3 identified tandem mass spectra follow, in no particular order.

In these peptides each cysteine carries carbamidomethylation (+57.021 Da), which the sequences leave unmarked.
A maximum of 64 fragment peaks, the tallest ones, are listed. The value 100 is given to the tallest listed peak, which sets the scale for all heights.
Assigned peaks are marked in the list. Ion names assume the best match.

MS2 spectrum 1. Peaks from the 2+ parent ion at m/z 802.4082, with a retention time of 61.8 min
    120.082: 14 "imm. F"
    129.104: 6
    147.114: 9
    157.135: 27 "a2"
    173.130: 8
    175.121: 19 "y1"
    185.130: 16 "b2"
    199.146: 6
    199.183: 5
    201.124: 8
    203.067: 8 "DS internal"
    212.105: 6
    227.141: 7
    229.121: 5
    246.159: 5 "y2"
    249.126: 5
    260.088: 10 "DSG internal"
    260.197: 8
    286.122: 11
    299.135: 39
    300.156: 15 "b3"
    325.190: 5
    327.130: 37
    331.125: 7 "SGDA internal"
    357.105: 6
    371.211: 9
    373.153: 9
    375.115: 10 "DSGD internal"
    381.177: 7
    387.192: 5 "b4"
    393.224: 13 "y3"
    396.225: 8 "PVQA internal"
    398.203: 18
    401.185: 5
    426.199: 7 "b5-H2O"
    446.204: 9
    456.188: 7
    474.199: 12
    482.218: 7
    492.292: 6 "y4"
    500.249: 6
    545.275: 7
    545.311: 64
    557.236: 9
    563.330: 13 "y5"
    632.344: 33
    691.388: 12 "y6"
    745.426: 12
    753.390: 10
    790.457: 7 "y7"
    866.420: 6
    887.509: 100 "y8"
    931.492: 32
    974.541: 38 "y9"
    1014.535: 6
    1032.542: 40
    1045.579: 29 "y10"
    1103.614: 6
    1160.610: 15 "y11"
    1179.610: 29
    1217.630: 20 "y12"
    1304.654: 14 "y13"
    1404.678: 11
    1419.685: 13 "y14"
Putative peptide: ALDSGDASPVQAVFAR
Assignment confidence: very high, 99%
Cleavages seen: 14 of 15

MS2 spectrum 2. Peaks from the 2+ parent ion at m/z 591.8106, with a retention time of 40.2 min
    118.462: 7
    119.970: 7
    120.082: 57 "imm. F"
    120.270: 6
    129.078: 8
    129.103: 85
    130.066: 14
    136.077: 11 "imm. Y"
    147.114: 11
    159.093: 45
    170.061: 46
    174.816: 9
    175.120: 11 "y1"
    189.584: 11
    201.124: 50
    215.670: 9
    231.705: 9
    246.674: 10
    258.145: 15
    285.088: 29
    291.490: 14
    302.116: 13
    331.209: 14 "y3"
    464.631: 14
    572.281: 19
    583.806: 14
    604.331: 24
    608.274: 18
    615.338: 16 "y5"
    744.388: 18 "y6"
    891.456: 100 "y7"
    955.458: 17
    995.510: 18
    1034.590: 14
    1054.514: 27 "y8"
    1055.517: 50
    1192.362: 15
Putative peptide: KYFEFHGVR
Assignment confidence: very high, 99%
Cleavages seen: 6 of 8

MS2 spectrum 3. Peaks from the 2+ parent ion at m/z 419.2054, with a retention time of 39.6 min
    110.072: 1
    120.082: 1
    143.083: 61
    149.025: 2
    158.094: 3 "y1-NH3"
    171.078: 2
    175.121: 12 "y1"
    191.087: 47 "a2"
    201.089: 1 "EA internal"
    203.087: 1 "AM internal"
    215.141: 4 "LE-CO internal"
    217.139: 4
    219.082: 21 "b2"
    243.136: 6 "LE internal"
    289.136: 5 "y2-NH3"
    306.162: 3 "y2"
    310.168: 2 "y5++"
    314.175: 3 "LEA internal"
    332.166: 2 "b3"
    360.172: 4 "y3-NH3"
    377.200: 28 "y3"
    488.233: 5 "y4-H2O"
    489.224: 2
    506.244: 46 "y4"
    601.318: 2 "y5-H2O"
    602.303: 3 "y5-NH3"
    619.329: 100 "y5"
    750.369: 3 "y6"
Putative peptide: SMLEAMR
Assignment confidence: very high, 99%
Cleavages seen: 6 of 6

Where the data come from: organism=Homo sapiens. For these spectra the fragmentation method was HCD.